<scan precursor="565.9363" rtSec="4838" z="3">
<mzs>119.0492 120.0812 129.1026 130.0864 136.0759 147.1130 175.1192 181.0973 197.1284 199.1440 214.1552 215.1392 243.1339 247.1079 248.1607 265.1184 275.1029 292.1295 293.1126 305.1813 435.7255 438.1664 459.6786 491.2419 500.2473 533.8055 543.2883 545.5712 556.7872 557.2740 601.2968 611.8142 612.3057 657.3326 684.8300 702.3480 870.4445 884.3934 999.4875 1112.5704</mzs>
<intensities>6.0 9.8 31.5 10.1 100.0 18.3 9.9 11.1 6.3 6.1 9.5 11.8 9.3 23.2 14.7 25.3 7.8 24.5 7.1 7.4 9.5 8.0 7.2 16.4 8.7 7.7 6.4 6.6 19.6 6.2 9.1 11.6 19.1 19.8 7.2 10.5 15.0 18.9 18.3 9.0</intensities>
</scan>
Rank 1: EYYQIENVNTHSAK (confidence 0.99)
Precursor mass error: -1.7 ppm; Bonds covered: 8 of 13; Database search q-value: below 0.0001; Protein: 1-phosphatidylinositol 4,5-bisphosphate phosphodiesterase gamma (sl, Q9VXH3); Position in protein: 156-169; Observed mass: 1694.787 Da; Stretches of unproven order: E1-Y2, Y3-Q4, N7-V8, T10-H11, S12-A13
Fragment annotation:
129.10	y1-18
130.09	y1-17
136.08	imm Y
147.11	y1
215.14	IE-28 internal
243.13	IE internal
265.12	a2
275.10	b2-18
292.13	YQ internal
293.11	b2
305.18	y3
435.73	y8^2
438.17	b3-18
491.24	y9-18^2
500.25	y9^2
543.29	y5
556.79	y10^2
611.81	y11-18^2
612.31	y11-17^2
657.33	y6
702.35	y12^2
870.44	y8
999.49	y9
1112.57	y10

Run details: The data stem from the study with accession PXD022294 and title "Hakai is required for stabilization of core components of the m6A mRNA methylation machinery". The sample derives from Drosophila melanogaster. Recorded for this sample: strain: S2R+; material: cells; genotype: control knockdown (lacZ dsRNA). Digestion: trypsin. Fragmentation was carried out by HCD, with Q Exactive Plus as the instrument.